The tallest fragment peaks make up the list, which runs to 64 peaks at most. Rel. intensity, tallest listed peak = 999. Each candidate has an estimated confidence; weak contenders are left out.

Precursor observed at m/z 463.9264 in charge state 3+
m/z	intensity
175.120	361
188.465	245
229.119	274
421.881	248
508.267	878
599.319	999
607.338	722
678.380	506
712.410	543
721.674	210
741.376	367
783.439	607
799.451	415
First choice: ARELELAVFWR
Estimated probability: 0.99
Mods: none
Monoisotopic mass: 1388.7565 Da
Precursor mass error: +0.6 ppm
Backbone bonds with an ion: 5 of 10
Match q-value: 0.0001
Taxon: Mus musculus
Measured neutral mass: 1388.757 Da
Identified fragments: 175.12 is y1, 508.27 is y3, 599.32 is b5, 607.34 is y4, 678.38 is y5, 712.41 is b6, 783.44 is b7

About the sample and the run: The analysed material came from Mus musculus. Digestion enzyme: trypsin. Which instrument and fragmentation? Orbitrap Exploris 480 and HCD.